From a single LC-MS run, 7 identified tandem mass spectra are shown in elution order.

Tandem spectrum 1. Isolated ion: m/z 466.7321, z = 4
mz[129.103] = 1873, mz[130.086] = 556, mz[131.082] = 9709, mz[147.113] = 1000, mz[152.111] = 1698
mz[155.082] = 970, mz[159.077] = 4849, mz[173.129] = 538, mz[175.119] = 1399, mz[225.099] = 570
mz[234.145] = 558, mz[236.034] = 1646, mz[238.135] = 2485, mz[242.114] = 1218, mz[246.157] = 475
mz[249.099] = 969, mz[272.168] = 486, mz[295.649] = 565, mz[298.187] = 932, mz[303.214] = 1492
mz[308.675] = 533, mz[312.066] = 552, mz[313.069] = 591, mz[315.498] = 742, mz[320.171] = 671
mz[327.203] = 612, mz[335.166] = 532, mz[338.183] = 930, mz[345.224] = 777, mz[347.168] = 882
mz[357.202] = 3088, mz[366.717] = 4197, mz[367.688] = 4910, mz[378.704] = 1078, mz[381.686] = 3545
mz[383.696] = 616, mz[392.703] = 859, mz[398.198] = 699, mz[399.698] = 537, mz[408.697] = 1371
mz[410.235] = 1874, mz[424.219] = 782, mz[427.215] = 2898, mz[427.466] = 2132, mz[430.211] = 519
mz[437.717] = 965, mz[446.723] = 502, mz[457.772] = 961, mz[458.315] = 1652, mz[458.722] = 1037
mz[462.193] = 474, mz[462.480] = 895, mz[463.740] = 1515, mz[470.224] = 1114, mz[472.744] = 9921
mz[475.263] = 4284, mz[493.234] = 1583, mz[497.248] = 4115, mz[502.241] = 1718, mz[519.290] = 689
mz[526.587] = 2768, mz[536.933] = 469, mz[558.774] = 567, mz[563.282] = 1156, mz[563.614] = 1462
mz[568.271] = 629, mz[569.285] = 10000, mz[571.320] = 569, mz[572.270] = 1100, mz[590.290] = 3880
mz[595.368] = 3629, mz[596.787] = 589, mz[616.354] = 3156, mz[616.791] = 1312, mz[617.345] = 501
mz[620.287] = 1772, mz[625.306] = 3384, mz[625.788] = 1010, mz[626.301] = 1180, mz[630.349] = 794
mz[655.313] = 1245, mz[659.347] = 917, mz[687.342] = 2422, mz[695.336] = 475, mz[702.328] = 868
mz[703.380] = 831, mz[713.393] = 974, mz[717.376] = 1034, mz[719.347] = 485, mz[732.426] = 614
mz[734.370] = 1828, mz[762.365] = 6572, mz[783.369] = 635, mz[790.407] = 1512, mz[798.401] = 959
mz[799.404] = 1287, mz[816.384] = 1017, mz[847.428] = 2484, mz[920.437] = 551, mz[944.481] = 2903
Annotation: 569.285 y16^3+; 472.744 y9^2+; 131.082 a2; 159.077 b2; 475.263 y4; 497.248 int. PARGD; 590.290 y5; 625.306 int. PARGDQ; 944.481 y9; 427.215 y16^4+; 238.135 y4^2+; 847.428 y8; 427.466 y16^4+ M+1; 129.103 y1-H2O; 152.111 y2^2+; 463.740 y9-H2O^2+; 790.407 y7; 303.214 y2; 655.313 b7; 242.114 int. PGS; 470.224 int. PGSID; 147.113 y1; 462.480 p-NH3^4+; 703.380 y6; 424.219 y8^2+; 315.498 y9^3+; 783.369 b8; 596.787 y11-NH3^2+; 295.649 y5^2+; 130.086 y1-NH3; 920.437 b9; 695.336 b14^2+; 536.933 y15^3+
Peptide candidates:
* GTPARGDQHPGSIDGDRK [confident]
Probable second peptide in the scan: KREDSAPPSSVAR, 3+, precursor 467.25. Ions: 175.119 y1; 246.157 y2; 345.224 y3; 519.290 y5; 687.342 b6; 713.393 y7

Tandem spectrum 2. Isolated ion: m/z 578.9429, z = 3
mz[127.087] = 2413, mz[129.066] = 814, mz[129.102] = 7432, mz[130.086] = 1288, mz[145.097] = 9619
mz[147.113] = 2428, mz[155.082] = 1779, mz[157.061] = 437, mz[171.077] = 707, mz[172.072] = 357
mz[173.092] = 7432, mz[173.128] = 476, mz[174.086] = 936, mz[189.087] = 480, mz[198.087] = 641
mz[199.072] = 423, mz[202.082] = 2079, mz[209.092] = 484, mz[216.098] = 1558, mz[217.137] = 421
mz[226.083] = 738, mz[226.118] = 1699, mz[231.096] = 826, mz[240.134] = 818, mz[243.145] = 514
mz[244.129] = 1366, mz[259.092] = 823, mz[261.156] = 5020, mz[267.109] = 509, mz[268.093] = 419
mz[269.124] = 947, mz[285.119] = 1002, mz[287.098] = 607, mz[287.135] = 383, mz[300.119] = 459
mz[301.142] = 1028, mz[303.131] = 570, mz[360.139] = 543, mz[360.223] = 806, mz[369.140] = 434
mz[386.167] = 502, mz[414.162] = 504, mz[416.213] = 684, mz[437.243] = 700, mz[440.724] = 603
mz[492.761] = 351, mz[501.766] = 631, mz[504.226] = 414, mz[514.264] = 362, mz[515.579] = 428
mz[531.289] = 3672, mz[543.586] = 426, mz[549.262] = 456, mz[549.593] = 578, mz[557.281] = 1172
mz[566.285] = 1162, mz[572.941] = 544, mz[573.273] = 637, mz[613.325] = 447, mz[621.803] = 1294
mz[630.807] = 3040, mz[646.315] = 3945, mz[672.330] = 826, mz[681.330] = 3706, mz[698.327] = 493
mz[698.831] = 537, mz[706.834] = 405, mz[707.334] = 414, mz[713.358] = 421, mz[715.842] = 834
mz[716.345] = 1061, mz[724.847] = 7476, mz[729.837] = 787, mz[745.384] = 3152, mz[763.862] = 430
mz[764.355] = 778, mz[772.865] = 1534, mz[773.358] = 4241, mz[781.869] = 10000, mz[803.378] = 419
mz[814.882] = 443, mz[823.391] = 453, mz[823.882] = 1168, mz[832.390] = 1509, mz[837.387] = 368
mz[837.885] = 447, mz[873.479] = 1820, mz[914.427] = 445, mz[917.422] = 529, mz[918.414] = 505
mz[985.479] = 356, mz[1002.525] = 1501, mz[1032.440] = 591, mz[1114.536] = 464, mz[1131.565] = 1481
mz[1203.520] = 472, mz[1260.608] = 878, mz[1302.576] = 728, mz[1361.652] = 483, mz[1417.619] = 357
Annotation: 781.869 y14^2+; 145.097 a2; 724.847 y13^2+; 129.102 y1-H2O; 173.092 b2; 261.156 y2; 773.358 y14-NH3^2+; 646.315 y6; 681.330 y12^2+; 531.289 y5; 745.384 y7; 630.807 y11^2+; 147.113 y1; 202.082 int. NS; 873.479 y8; 155.082 b2-H2O; 216.098 int. TN; 772.865 y14-H2O^2+; 832.390 y15^2+; 1002.525 y9; 1131.565 y10; 244.129 y2-NH3; 621.803 y11-H2O^2+; 130.086 y1-NH3; 557.281 y10-H2O^2+; 823.882 y15-NH3^2+; 566.285 y10^2+; 716.345 y13-H2O^2+ M+1; 285.119 int. TNS-H2O; 269.124 b3-H2O; 174.086 int. NS-CO; 1260.608 y11; 715.842 y13-H2O^2+; 231.096 int. TE; 672.330 y12-H2O^2+; 259.092 int. EE; 360.223 y3; 171.077 int. ST-H2O; 437.243 y8^2+; 198.087 int. TN-H2O; 573.273 p-NH3^3+; 501.766 y9^2+; 287.098 int. DGN; 303.131 int. TNS; 572.941 p-H2O^3+; 360.139 int. TEE; 243.145 y2-H2O; 386.167 int. VDGN; 1361.652 y12; 189.087 int. ST; 1114.536 y10-NH3; 823.391 y15-H2O^2+; 287.135 b3; 514.264 y5-NH3; 172.072 int. GN; 492.761 y9-H2O^2+
Peptide candidates:
* ATNSTEEEKVDGNVNK [confident]

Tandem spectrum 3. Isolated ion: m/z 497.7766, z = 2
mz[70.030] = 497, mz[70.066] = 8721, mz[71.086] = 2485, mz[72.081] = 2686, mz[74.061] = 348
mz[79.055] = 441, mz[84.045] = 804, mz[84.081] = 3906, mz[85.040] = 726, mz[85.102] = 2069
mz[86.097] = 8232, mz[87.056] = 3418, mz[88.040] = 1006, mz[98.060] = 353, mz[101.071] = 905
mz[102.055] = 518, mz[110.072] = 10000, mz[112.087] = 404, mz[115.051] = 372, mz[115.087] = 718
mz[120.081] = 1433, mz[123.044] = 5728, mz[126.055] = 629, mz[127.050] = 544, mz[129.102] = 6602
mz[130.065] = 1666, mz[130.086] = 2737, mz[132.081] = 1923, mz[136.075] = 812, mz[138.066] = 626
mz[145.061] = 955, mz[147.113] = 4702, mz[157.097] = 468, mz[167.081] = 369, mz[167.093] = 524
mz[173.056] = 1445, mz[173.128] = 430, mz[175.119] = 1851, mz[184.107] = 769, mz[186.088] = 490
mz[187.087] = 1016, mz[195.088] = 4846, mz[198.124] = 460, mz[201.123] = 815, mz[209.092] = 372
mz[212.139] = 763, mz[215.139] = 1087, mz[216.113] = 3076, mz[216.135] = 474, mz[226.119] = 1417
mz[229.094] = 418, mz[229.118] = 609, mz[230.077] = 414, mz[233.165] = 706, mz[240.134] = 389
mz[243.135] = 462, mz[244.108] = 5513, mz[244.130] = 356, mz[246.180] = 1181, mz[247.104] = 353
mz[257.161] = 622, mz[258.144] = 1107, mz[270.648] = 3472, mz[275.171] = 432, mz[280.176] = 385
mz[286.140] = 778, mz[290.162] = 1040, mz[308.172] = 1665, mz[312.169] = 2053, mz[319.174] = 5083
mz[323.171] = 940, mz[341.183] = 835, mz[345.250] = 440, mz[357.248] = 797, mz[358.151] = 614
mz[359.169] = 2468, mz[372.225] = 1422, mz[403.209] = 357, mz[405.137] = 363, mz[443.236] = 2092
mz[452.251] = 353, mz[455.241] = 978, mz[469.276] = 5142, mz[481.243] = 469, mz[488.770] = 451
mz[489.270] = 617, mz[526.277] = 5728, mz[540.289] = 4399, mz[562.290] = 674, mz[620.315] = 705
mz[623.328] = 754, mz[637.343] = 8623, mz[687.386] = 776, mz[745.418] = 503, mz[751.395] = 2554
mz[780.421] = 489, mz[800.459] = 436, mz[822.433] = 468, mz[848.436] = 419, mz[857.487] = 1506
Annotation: 110.072 imm(H); 70.066 imm(P); 86.097 imm(L/I); 129.102 y1-H2O; 526.277 b5; 469.276 y4; 195.088 b2; 147.113 y1; 84.081 imm(K-NH3); 130.086 y1-NH3; 312.169 b6^2+; 308.172 b3; 857.487 y8; 120.081 imm(F); 372.225 y3; 258.144 y2-NH3; 290.162 b3-H2O; 455.241 b4; 323.171 int. PPQ; 101.071 imm(Q); 84.045 imm(Q-NH3); 687.386 y6; 623.328 b6; 257.161 y2-H2O; 167.093 a2; 488.770 p-H2O^2+; 800.459 y7; 275.171 y2; 848.436 b8; 280.176 a3; 452.251 y4-NH3
Peptide candidates:
* HGIFAPPQK [confident]

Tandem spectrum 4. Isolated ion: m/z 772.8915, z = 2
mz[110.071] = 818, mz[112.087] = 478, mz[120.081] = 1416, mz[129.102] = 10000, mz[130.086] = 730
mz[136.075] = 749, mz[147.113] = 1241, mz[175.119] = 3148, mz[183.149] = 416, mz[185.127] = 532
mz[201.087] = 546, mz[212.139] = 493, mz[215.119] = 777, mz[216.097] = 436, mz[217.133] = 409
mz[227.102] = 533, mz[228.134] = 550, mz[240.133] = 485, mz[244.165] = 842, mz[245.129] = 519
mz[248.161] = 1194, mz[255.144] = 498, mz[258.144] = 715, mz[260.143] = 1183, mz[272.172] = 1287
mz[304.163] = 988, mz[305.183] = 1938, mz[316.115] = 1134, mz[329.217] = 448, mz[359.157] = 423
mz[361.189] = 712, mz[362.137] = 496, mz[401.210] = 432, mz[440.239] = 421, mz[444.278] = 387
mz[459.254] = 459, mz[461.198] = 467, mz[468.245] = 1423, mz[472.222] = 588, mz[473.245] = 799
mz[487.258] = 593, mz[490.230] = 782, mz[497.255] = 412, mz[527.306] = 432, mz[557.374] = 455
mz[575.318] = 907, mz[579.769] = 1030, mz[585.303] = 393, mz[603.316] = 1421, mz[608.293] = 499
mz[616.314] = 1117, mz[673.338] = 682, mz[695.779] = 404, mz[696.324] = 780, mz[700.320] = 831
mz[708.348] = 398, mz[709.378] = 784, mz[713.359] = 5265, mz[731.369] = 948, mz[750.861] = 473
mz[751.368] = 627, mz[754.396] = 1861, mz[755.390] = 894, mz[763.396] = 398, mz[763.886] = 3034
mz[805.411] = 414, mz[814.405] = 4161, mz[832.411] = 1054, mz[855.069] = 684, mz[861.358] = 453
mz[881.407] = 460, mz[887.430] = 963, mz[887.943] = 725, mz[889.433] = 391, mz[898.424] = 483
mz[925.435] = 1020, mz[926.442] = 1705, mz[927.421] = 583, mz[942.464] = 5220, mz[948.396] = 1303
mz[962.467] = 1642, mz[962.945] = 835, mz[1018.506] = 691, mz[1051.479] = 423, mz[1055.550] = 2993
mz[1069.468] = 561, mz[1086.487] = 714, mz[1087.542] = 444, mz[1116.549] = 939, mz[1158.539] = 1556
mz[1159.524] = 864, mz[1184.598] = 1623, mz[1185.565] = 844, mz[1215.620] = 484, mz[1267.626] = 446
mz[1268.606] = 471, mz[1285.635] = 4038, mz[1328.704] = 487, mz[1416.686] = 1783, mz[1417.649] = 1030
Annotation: 713.359 y6; 942.464 y8; 814.405 y7; 1285.635 y11; 175.119 y1; 763.886 p-H2O^2+; 1055.550 y9; 1416.686 y12; 1184.598 y10; 603.316 b5; 272.172 y2; 260.143 b2; 616.314 y5; 832.411 b7; 925.435 y8-NH3; 731.369 b6; 575.318 a5; 700.320 y12-NH3^2+; 490.230 b4; 696.324 y6-NH3; 361.189 b3; 487.258 y4; 472.222 b4-H2O; 227.102 int. PE; 255.144 y2-NH3; 362.137 int. MTE; 112.087 imm(R-NH3); 1268.606 y11-NH3; 1267.626 y11-H2O; 216.097 int. NT; 585.303 b5-H2O
Peptide candidates:
* KMTEIQTPENTPR [confident]

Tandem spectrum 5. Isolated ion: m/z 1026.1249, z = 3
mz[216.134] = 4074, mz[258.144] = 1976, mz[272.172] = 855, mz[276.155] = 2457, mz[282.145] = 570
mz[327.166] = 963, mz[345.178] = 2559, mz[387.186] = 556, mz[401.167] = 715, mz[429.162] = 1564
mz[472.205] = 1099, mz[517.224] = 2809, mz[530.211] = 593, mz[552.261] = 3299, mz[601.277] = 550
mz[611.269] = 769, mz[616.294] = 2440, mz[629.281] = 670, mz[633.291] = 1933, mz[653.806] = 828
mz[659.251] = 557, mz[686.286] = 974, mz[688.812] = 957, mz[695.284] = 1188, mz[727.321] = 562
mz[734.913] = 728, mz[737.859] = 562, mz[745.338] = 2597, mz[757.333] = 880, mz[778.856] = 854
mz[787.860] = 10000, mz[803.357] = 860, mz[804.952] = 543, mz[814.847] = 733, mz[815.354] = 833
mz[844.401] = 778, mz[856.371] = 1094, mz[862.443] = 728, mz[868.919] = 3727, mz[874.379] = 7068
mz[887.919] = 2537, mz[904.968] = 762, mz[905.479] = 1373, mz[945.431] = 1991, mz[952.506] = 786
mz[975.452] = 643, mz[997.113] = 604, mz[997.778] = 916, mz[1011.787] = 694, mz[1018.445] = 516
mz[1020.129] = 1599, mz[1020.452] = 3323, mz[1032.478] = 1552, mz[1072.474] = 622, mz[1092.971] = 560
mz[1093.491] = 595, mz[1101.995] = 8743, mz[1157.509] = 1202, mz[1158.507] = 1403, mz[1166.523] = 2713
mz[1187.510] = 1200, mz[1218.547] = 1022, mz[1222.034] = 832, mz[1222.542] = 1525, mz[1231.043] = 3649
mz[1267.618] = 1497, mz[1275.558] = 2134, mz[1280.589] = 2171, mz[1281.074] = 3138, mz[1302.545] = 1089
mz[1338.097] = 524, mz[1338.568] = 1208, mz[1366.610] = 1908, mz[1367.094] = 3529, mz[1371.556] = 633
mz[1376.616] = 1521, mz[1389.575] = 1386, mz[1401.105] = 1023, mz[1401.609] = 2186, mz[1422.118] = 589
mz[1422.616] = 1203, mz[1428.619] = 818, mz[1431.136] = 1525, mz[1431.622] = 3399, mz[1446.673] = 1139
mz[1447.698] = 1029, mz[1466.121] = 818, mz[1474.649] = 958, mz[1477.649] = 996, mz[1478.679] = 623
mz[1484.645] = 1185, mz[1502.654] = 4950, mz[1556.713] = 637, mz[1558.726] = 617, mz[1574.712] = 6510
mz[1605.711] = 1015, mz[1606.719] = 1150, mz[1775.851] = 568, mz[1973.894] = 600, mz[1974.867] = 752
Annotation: 787.860 y15^2+; 1101.995 y21^2+; 874.379 b8; 1574.712 y15; 1502.654 b14; 216.134 b2; 1231.043 y23^2+; 1020.452 p-NH3^3+; 552.261 y10^2+; 517.224 b5; 1166.523 y22^2+; 745.338 b7; 345.178 b3; 887.919 y17^2+; 276.155 y2; 616.294 b6; 1401.609 b27^2+ M+1; 1280.589 y24^2+; 1275.558 y12; 945.431 y18^2+; 258.144 y2-H2O; 633.291 y5; 1366.610 y26^2+; 1020.129 p-H2O^3+; 429.162 int. PTDD; 1032.478 y9; 1222.542 b24^2+; 1431.136 y27^2+; 1376.616 y13; 1389.575 b13; 1422.616 y27-NH3^2+; 1157.509 y22-H2O^2+; 1187.510 b11; 695.284 b13^2+; 1484.645 b14-H2O; 472.205 int. PTTGD; 856.371 b8-H2O; 1302.545 b12; 1401.105 b27^2+; 1218.547 y11; 1477.649 y14; 686.286 b13-H2O^2+; 327.166 b3-H2O; 1474.649 a14; 688.812 y13^2+; 778.856 y15-H2O^2+; 1222.034 y23-H2O^2+; 844.401 y16^2+; 401.167 int. EGDV; 629.281 y12-H2O^2+; 975.452 y8; 1556.713 y15-H2O; 1371.556 b13-H2O; 1072.474 b10; 997.113 y28^3+; 1093.491 y21-NH3^2+; 1422.118 y27-H2O^2+; 727.321 b7-H2O; 1092.971 y21-H2O^2+; 387.186 y3-H2O; 1338.097 y25^2+
Peptide candidates:
* SKEGDVEEPTDDSLPTTGDAGGREPMEEK [confident]

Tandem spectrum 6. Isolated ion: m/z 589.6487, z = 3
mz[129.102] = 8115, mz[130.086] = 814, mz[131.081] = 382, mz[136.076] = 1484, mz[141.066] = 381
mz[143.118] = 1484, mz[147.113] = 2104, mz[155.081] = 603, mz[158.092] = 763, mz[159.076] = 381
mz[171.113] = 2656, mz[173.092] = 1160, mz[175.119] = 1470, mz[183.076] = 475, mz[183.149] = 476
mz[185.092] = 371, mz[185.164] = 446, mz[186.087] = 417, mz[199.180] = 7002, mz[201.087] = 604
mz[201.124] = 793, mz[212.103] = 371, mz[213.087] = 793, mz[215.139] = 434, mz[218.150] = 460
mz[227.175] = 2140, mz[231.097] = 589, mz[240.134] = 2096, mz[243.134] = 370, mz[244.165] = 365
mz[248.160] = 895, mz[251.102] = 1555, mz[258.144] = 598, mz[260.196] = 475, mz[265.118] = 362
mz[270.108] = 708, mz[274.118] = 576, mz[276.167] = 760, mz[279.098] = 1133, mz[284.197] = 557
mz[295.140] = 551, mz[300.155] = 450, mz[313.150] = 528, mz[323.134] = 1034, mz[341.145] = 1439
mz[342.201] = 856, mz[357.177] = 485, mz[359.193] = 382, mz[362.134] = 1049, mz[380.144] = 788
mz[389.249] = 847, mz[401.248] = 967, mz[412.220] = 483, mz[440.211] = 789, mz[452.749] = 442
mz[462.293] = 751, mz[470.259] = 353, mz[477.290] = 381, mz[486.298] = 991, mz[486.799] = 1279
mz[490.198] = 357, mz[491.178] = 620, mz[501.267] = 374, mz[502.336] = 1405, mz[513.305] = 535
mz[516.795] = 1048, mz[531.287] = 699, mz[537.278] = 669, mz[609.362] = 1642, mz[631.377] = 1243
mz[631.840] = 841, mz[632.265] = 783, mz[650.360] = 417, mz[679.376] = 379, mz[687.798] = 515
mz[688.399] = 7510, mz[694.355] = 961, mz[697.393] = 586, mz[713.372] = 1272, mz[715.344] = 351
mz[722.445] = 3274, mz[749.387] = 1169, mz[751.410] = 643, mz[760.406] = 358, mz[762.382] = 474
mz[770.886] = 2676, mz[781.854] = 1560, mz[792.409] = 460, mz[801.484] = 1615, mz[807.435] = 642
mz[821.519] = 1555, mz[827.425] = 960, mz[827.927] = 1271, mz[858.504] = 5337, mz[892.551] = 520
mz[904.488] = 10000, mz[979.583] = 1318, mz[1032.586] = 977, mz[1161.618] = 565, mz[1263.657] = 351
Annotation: 904.488 y7; 199.180 a2; 770.886 y12^2+; 227.175 b2; 136.076 imm(Y); 175.119 y1; 713.372 y11^2+; 827.927 y13^2+ M+1; 362.134 int. DYT-H2O; 516.795 y8^2+; 1032.586 y8; 694.355 y5; 827.425 y13^2+; 342.201 b3; 631.840 y10^2+; 380.144 int. DYT; 158.092 y1-NH3; 531.287 y4; 807.435 y6; 1161.618 y9; 357.177 int. ENL; 452.749 y7^2+; 359.193 int. TEK
Peptide candidates:
* LLDYTEKPLYENLR [confident]

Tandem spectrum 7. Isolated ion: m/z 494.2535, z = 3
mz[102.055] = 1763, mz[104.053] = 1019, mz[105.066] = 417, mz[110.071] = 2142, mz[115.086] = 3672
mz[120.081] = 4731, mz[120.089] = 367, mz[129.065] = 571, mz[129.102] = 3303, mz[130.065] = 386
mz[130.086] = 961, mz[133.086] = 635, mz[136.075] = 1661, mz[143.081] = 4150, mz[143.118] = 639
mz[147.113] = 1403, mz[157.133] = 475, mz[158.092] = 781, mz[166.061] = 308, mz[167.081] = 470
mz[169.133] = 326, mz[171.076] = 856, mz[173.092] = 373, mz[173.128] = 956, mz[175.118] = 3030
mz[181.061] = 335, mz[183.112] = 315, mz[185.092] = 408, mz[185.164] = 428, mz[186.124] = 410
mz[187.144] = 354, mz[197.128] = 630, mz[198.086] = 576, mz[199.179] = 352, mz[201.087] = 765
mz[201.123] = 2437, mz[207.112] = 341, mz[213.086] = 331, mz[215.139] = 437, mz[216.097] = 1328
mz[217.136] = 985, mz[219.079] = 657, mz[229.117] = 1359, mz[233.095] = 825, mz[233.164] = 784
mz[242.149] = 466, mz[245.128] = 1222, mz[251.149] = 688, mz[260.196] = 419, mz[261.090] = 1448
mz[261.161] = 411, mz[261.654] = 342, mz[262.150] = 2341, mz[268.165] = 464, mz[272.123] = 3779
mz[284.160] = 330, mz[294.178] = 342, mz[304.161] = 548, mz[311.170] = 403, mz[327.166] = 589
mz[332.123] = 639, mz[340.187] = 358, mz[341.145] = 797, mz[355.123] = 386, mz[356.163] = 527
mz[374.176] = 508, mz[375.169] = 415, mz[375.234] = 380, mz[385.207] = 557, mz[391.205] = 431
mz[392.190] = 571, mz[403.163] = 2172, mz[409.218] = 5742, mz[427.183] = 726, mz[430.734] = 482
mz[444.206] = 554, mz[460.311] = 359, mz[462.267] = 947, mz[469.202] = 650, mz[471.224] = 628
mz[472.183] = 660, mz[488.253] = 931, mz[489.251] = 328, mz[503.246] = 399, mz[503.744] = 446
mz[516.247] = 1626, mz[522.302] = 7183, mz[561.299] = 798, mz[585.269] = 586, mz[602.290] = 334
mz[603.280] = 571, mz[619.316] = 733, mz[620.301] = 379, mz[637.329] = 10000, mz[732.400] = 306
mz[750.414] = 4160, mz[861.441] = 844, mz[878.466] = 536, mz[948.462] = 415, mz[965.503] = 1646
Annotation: 637.329 y5; 522.302 y4; 409.218 y3; 120.081 imm(F); 750.414 y6; 143.081 b2; 272.123 b3; 115.086 a2; 175.118 y1; 201.123 int. LS; 262.150 y2; 403.163 b4; 102.055 imm(E); 965.503 y8; 516.247 b5; 261.090 int. EM; 229.117 int. LD; 216.097 int. SQ; 104.053 imm(M); 173.128 int. LS-CO; 488.253 p-H2O^3+; 861.441 y7-NH3; 233.095 int. EM-CO; 233.164 int. LF-CO; 158.092 y1-NH3; 201.087 int. AE; 619.316 y5-H2O; 332.123 int. AEM; 585.269 b6-H2O; 198.086 int. SQ-H2O; 392.190 y3-NH3; 603.280 b6; 444.206 int. SQLD; 878.466 y7; 356.163 int. EML-H2O; 374.176 int. EML; 430.734 y7-H2O^2+; 242.149 int. QL; 391.205 y3-H2O; 375.169 a4; 261.161 int. LF; 620.301 y5-NH3; 173.092 int. AE-CO; 261.654 y4^2+; 183.112 int. LS-H2O; 732.400 y6-H2O
Peptide candidates:
* AAEMLSQLDLFSR [confident]

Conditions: Organisms in this study: Homo sapiens and Mus musculus. Protein digestion was performed with trypsin. Analysis was carried out on Q Exactive.